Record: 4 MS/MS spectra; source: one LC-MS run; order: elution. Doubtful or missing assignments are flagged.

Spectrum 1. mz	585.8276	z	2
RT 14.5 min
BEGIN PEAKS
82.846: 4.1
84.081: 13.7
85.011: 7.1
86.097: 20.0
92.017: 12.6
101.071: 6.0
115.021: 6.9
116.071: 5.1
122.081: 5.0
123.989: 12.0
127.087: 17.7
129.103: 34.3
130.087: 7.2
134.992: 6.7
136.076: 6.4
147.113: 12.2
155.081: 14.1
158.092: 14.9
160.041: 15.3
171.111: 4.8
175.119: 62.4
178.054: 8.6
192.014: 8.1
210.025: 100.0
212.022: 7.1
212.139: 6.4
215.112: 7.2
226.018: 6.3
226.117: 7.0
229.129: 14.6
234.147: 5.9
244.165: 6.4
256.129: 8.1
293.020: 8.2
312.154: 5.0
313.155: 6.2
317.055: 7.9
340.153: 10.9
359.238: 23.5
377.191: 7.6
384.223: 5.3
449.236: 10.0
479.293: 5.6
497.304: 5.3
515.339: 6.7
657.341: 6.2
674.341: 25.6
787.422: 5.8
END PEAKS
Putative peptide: GPTKLPQSQSK
Conf.: 99%
Chemical formula: C50H87N15O17 | From protein: Serine/threonine-protein kinase PAK 5 (Pak5, Q8C015)
Peaks accounted for: 84.081 -> K-17 immonium | 86.097 -> L/I immonium | 101.071 -> Q immonium | 127.087 -> a2 | 129.103 -> y1-18 | 130.087 -> y1-17 | 147.113 -> y1 | 155.081 -> b2 | 234.147 -> y2 | 256.129 -> b3 | 384.223 -> b4 | 449.236 -> y4 | 479.293 -> b5-18 | 497.304 -> b5 | 674.341 -> y6 | 787.422 -> y7

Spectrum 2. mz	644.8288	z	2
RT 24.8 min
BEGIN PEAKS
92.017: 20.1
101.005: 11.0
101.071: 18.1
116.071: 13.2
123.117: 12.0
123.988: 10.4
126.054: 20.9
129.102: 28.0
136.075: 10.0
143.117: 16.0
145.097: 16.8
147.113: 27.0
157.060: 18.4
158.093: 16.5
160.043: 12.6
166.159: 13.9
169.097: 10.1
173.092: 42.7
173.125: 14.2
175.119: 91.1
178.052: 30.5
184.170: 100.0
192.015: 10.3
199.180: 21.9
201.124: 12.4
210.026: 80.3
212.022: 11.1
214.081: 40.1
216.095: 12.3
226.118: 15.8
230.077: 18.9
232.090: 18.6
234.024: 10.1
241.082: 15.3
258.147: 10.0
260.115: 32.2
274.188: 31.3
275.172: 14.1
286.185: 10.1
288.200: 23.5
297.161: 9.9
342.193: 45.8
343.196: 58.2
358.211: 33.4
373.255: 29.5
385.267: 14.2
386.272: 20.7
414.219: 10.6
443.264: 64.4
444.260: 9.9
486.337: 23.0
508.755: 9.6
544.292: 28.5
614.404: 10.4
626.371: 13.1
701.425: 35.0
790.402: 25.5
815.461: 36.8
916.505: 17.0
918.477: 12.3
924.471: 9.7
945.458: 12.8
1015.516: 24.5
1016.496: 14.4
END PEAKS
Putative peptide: (ac)-TDNTNSQLVVR
Conf.: 99%
Chemical formula: C52H89N17O21 | From protein: Rho guanine nucleotide exchange factor 7 (Arhgef7, Q9ES28)
Peaks accounted for: 101.071 -> Q immonium | 116.071 -> a1 | 158.093 -> y1-17 | 175.119 -> y1 | 241.082 -> b2-18 | 274.188 -> y2 | 373.255 -> y3 | 486.337 -> y4 | 614.404 -> y5 | 701.425 -> y6 | 815.461 -> y7 | 916.505 -> y8

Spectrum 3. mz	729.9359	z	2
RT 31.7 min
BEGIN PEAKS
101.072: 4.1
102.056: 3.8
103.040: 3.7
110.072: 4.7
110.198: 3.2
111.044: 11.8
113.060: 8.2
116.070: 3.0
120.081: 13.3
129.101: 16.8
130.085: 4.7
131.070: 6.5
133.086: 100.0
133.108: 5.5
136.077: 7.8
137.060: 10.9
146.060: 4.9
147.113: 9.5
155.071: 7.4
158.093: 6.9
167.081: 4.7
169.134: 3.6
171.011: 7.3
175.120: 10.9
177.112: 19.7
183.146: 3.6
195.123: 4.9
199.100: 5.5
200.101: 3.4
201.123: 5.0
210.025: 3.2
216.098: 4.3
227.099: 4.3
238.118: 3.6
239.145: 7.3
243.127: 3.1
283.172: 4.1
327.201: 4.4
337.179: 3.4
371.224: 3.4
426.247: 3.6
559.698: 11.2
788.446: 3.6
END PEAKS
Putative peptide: no reliable match

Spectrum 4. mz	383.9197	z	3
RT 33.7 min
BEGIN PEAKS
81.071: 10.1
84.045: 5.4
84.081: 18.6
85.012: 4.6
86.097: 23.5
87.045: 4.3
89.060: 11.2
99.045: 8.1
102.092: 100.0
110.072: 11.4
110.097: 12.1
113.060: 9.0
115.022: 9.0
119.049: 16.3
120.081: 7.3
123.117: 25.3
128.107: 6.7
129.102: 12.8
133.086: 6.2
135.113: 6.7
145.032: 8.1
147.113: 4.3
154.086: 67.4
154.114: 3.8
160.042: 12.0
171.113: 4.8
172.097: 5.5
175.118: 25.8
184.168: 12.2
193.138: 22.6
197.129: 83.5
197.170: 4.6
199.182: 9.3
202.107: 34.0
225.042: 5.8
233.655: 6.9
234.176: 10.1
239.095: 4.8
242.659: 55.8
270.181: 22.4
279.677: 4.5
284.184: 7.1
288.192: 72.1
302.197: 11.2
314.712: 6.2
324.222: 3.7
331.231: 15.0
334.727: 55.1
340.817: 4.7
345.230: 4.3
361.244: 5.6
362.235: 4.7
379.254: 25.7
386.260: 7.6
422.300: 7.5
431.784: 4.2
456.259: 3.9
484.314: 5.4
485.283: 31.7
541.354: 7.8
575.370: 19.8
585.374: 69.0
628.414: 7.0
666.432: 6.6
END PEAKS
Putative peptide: ILEKRHIIK
Conf.: 40%
Peaks accounted for: 84.045 -> E-18 immonium | 84.081 -> K-17 immonium | 86.097 -> L/I immonium | 110.072 -> H immonium | 129.102 -> y1-18 | 147.113 -> y1 | 199.182 -> a2 | 233.655 -> b4-18^2 | 242.659 -> b4^2 | 484.314 -> b4 | 666.432 -> y5

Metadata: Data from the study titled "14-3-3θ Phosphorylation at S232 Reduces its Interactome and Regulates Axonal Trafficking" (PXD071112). Sample organism: Mus musculus. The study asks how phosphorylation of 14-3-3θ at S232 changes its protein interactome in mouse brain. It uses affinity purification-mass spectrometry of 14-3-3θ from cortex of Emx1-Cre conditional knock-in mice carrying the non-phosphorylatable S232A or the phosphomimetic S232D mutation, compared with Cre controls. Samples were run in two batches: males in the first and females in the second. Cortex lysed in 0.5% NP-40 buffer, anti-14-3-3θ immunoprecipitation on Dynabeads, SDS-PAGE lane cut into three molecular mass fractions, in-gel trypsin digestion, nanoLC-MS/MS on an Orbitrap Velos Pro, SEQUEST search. Conditions of this sample: material: cerebral cortex; genotype: 14-3-3θ S232A knock-in; sex: female; time: 3 months of age; extract: anti-14-3-3θ immunoprecipitation. For digestion, trypsin was used. Data were collected with HCD fragmentation on LTQ Orbitrap Velos.